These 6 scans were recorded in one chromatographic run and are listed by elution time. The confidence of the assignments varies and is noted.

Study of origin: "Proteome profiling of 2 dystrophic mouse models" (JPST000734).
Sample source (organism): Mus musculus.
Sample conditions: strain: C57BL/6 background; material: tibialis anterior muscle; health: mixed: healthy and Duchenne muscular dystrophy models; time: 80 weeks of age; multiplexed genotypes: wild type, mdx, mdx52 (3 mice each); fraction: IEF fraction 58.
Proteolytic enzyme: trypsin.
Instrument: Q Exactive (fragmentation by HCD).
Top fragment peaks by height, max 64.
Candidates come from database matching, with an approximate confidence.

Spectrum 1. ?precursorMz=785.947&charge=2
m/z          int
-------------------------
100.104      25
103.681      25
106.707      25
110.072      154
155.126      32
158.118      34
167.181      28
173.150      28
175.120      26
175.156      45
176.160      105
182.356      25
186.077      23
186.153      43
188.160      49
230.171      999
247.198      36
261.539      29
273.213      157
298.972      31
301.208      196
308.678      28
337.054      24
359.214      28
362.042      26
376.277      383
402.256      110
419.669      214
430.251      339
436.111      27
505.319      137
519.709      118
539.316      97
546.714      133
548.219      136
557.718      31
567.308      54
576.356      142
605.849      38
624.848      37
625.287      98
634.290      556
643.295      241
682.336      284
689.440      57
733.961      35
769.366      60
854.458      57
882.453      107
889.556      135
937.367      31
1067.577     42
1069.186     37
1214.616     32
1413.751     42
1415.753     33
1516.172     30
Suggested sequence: [+229.1629]-AEHDSILAEK[+229.1629] - 99%
Matched intensity: 57% | Protein's organism: Mus musculus | Order not fixed by the main ion series: none
Annotation: 110.072 is immonium H; 230.171 is whole tag; 273.213 is a1; 301.208 is b1; 376.277 is y1; 402.256 is a2; 430.251 is b2; 505.319 is y2; 539.316 is a3; 567.308 is b3; 576.356 is y3; 682.336 is b4; 689.440 is y4; 769.366 is b5; 854.458 is a6; 882.453 is b6; 889.556 is y6

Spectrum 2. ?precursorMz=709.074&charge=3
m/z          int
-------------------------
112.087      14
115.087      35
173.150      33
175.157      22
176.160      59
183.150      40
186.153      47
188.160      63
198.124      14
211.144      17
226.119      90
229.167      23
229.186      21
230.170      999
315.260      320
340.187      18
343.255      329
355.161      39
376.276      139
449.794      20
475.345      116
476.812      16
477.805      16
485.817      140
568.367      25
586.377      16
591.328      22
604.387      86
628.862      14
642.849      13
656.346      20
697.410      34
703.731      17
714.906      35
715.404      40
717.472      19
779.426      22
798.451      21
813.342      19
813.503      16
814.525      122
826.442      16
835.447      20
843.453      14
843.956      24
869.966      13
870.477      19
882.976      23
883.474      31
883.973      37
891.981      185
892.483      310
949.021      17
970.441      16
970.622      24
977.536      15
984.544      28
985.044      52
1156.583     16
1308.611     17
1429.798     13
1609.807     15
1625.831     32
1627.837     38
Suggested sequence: [+229.1629]-LPQETAGNDRPIEVK[+229.1629] - 99%
Matched intensity: 82% | Protein's organism: Mus musculus | Order not fixed by the main ion series: G7-D9
Annotation: 112.087 is immonium R-NH3; 183.150 is internal PI-CO; 198.124 is internal PQ-CO; 211.144 is internal PI; 226.119 is internal PQ; 230.170 is whole tag; 315.260 is a1; 340.187 is internal PIE; 343.255 is b1; 355.161 is internal PQE; 376.276 is y1; 475.345 is y2; 476.812 is y6-H2O(2+); 485.817 is y6(2+); 568.367 is b3; 586.377 is y3-H2O; 604.387 is y3; 628.862 is y9(2+); 656.346 is b10(2+); 697.410 is b4; 714.906 is y11(2+); 715.404 is y11(2+) M+1; 717.472 is y4; 779.426 is y12(2+); 798.451 is b5; 814.525 is y5; 843.453 is y13(2+); 843.956 is y13(2+) M+1; 882.976 is y14-H2O(2+); 883.474 is y14-NH3(2+); 883.973 is y14-NH3(2+) M+1; 891.981 is y14(2+); 892.483 is y14(2+) M+1; 970.622 is y6

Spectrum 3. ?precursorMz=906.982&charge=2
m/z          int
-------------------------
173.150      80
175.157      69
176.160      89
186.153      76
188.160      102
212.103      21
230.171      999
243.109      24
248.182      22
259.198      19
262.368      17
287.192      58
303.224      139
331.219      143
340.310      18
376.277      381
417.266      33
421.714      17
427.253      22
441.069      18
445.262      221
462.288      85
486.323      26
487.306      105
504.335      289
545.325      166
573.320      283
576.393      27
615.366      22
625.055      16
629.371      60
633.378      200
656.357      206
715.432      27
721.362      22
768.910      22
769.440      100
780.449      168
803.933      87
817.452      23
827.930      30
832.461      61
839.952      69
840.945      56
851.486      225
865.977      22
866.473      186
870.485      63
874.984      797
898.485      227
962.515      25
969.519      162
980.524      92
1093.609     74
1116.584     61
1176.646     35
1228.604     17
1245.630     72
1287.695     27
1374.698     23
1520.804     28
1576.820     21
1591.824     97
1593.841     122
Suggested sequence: [+229.1629]-TNQM[+15.9949]LEAFEQK[+229.1629] - 99%
Matched intensity: 74% | Protein's organism: Mus musculus | Order not fixed by the main ion series: none
Annotation: 230.171 is whole tag; 303.224 is a1; 331.219 is b1; 376.277 is y1; 417.266 is a2; 427.253 is b2-H2O; 445.262 is b2; 486.323 is y2-H2O; 487.306 is y2-NH3; 504.335 is y2; 545.325 is a3; 573.320 is b3; 615.366 is y3-H2O; 633.378 is y3; 656.357 is b4-CH4SO; 769.440 is b5-CH4SO; 780.449 is y4; 851.486 is y5; 874.984 is prec-CH4SO(2+); 898.485 is b6-CH4SO; 962.515 is y6-H2O; 969.519 is b7-CH4SO; 980.524 is y6; 1093.609 is y7; 1116.584 is b8-CH4SO; 1176.646 is y8-CH4SO; 1245.630 is b9-CH4SO

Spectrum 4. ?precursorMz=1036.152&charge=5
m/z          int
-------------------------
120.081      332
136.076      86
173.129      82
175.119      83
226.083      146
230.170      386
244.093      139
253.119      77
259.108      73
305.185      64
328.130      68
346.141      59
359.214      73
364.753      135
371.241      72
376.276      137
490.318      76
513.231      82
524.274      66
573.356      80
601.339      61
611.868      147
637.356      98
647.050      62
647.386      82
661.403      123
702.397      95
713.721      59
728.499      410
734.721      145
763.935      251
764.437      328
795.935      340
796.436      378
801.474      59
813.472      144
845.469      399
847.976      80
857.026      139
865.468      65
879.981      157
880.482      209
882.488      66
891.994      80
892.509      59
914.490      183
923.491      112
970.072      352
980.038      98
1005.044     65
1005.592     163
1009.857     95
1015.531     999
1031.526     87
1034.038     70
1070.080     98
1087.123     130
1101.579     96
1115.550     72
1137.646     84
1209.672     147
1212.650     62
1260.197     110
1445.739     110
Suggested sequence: [+229.1629]-M[+15.9949]FIIDK[+229.1629]VDGDVC[+57.0215]SLNEFSITGSTYAPEGEVLK[+229.1629]NDK[+229.1629]PVR - 90%
Matched intensity: 51% | Protein's organism: Mus musculus | Order not fixed by the main ion series: M1-F2, I4-D5, D8-I19, G21-S22, P26-E27, G28-D34, P36-V37
Annotation: 120.081 is immonium F; 136.076 is immonium Y; 175.119 is y1; 226.083 is internal NE-H2O; 230.170 is whole tag; 244.093 is internal NE; 364.753 is y4(2+); 371.241 is y3; 524.274 is b2; 573.356 is b3-CH4SO; 611.868 is b6(2+); 637.356 is b3; 647.050 is y13(3+); 647.386 is y13(3+) M+1; 661.403 is b7(2+); 728.499 is y4; 795.935 is b10-H2O(2+); 796.436 is b10-H2O(2+) M+1; 801.474 is b5-CH4SO; 845.469 is b11-H2O(2+); 857.026 is y11(2+); 865.468 is b5; 970.072 is y13(2+); 1005.592 is y14(2+); 1087.123 is y15(2+); 1137.646 is y16(2+); 1209.672 is y18(2+); 1260.197 is y19(2+)

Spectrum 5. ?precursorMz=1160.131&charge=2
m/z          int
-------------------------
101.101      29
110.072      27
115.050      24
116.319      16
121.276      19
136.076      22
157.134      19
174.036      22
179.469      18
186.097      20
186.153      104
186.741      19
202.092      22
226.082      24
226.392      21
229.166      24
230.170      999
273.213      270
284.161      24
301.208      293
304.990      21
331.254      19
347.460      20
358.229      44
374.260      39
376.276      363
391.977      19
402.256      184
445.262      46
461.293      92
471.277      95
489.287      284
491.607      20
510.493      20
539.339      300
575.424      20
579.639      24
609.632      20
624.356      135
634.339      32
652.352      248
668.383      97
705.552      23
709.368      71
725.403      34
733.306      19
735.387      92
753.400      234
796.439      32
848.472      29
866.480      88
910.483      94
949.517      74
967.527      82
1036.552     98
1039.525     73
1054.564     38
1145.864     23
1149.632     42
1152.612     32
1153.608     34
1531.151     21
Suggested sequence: [+229.1629]-ATSYTITSLIENQEYK[+229.1629] - 99%
Matched intensity: 84% | Protein's organism: Mus musculus | Order not fixed by the main ion series: none
Annotation: 136.076 is immonium Y; 230.170 is whole tag; 273.213 is a1; 301.208 is b1; 374.260 is a2; 376.276 is y1; 402.256 is b2; 461.293 is a3; 471.277 is b3-H2O; 489.287 is b3; 539.339 is y2; 624.356 is a4; 634.339 is b4-H2O; 652.352 is b4; 668.383 is y3; 725.403 is a5; 735.387 is b5-H2O; 753.400 is b5; 796.439 is y4; 848.472 is b6-H2O; 866.480 is b6; 910.483 is y5; 949.517 is b7-H2O; 967.527 is b7; 1036.552 is b8-H2O; 1039.525 is y6; 1054.564 is b8; 1149.632 is b9-H2O; 1152.612 is y7; 1153.608 is y7 M+1

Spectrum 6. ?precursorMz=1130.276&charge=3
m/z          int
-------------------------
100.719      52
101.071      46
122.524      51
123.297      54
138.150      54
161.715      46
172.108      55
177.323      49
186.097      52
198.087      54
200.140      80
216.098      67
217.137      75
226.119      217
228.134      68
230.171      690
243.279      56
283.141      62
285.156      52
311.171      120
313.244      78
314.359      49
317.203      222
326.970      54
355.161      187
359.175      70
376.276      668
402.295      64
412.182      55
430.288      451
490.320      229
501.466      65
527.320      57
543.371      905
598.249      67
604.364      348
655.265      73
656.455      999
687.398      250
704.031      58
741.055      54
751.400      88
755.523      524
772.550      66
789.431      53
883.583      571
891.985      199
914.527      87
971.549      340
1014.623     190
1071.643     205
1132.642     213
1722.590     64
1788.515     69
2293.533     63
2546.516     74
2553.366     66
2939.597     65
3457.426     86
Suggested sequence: [+229.1629]-SLLIVQMGPQEENLMIQSIGNIM[+15.9949]NNK[+229.1629] - 50%; or [+229.1629]-SLLIVQMGPQEENLM[+15.9949]IQSIGNIMNNK[+229.1629] - 40%
Same sequence; the site is what is uncertain.
Protein's organism: Mus musculus
Annotation for the first candidate: 101.071 is immonium Q; 198.087 is internal QS-H2O; 200.140 is internal VQ-CO; 216.098 is internal QS; 226.119 is internal PQ; 228.134 is internal VQ; 230.171 is whole tag; 283.141 is internal GPQ; 285.156 is internal IGN; 317.203 is b1; 355.161 is internal PQE; 359.175 is internal VQM; 376.276 is y1; 402.295 is a2; 412.182 is internal GPQE; 430.288 is b2; 490.320 is y2; 543.371 is b3; 598.249 is internal PQEEN; 604.364 is y3; 656.455 is b4; 687.398 is y4-CH4SO; 751.400 is y4; 755.523 is b5; 883.583 is b6; 914.527 is y6-CH4SO; 971.549 is y7-CH4SO; 1014.623 is b7; 1071.643 is b8